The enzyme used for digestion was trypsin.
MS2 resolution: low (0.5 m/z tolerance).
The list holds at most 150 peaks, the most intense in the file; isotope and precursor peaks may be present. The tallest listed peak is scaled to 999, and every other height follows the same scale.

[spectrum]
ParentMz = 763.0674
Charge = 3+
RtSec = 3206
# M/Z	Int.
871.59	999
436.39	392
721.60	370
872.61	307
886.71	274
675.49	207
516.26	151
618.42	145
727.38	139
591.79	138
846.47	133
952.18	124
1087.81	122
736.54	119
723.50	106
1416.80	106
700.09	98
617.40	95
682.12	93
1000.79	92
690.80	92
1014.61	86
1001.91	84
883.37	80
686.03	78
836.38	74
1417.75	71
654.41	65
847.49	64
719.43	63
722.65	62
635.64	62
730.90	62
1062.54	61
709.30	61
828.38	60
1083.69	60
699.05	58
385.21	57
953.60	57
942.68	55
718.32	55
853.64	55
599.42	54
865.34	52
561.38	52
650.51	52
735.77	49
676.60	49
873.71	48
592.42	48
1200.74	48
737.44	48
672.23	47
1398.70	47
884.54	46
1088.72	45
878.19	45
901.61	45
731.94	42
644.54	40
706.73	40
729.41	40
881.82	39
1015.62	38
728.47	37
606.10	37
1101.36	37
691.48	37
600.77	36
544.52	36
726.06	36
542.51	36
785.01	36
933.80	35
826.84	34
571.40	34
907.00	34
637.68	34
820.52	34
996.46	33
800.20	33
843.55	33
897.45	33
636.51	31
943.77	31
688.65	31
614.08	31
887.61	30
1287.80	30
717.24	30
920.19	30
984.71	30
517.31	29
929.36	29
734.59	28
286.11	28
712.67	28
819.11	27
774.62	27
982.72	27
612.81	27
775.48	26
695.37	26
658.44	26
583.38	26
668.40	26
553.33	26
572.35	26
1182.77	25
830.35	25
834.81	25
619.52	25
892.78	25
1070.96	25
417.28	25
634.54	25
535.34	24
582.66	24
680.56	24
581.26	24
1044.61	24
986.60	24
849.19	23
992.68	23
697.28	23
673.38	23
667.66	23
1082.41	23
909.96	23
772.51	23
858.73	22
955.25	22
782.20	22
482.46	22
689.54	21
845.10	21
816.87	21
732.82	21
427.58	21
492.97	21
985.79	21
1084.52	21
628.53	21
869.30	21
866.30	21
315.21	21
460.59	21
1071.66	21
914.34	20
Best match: LSSGGNQVQQGTKIDSAGAIDLK [possible]
Measured neutral mass: 2286.180 Da
Peak labels:
871.59 b9
436.39 b9 2+
872.61 b9 iso1
886.71 y17 2+
516.26 b6
591.79 y17 3+
1087.81 y22 2+
1416.80 y14
700.09 b14 2+ or y14-H2O 2+
1000.79 y20 2+
1014.61 b21 2+
1417.75 y14 iso1
517.31 b6 iso1